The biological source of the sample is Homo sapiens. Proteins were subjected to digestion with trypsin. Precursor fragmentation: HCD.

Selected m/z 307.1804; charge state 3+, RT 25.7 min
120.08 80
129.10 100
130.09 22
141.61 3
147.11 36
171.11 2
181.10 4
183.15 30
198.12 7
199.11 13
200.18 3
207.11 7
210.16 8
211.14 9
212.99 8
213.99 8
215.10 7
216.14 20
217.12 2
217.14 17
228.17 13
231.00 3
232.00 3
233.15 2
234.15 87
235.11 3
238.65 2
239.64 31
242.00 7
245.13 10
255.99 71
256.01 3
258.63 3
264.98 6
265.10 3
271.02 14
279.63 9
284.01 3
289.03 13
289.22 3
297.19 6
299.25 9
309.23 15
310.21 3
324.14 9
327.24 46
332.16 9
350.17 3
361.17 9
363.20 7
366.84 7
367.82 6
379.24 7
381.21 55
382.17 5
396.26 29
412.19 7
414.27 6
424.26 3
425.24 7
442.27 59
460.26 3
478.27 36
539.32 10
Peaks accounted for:
m/z 120.08: imm(F)
m/z 129.10: y1-H2O
m/z 130.09: y1-NH3
m/z 147.11: y1
m/z 200.18: a2
m/z 207.11: int FS-CO
m/z 210.16: b2-H2O
m/z 211.14: b2-NH3
m/z 215.10: int VD
m/z 216.14: y2-H2O
m/z 217.12: y2-NH3
m/z 217.14: int PF-CO
m/z 228.17: b2
m/z 234.15: y2
m/z 235.11: int FS
m/z 239.64: y4^2
m/z 245.13: int PF
m/z 299.25: a3
m/z 309.23: b3-H2O
m/z 310.21: b3-NH3
m/z 327.24: b3
m/z 332.16: int PFS
m/z 363.20: y3-H2O
m/z 381.21: y3
m/z 414.27: a4
m/z 424.26: b4-H2O
m/z 425.24: b4-NH3
m/z 442.27: b4
m/z 460.26: y4-H2O
m/z 478.27: y4
m/z 539.32: b5
Match: KVVDPFSK (confident, 99%)
Precursor mass error: +2.1 ppm
From protein: Small ribosomal subunit protein eS1 (RPS3A, P61247)
Position in protein: 20-27
Taxon: Homo sapiens